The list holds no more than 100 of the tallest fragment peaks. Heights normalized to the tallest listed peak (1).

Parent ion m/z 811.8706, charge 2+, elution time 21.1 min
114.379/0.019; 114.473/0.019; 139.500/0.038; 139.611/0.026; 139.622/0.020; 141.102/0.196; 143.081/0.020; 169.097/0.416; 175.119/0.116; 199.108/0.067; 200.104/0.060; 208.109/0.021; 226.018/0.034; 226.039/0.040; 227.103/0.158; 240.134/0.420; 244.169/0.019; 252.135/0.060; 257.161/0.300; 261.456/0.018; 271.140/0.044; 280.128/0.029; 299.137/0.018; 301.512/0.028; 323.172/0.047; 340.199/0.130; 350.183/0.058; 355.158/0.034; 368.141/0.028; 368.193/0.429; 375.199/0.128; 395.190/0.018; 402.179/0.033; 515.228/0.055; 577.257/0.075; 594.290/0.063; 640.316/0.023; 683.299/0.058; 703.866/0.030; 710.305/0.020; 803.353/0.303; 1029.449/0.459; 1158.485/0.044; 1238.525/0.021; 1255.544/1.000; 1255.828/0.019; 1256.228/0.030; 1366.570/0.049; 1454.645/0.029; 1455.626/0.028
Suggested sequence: PAAQPEPEPESDAER
ID confidence: high
Chemical formula: C67H103N19O28; Calculated mass: 1621.7220 Da; Mass error: +2.9 ppm; Intensity explained: 83%; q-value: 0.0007; Neutral mass: 1621.727 Da; Residues whose order the peaks leave open: P1-A2, P7-E8, P9-E10, S11-D12, A13-E14
Fragment assignments:
* 141.102 = a2
* 143.081 = internal AA
* 169.097 = b2
* 175.119 = y1
* 199.108 = internal PE-CO
* 200.104 = internal AQ
* 227.103 = internal PE
* 240.134 = b3
* 271.140 = internal AAQ
* 340.199 = a4
* 350.183 = b4-H2O
* 355.158 = internal QPE
* 368.193 = b4
* 375.199 = y3
* 402.179 = y7²⁺
* 515.228 = y9²⁺
* 577.257 = y5
* 594.290 = b6
* 683.299 = y12-H2O²⁺
* 803.353 = y7
* 1029.449 = y9
* 1158.485 = y10
* 1238.525 = y11-NH3
* 1255.544 = y11
* 1366.570 = y12-NH3
* 1454.645 = y13

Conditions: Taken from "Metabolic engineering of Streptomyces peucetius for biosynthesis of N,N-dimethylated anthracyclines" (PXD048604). Organism: Streptomyces peucetius subsp. caesius. The enzyme used for digestion was trypsin. Instrument: Q Exactive HF, HCD.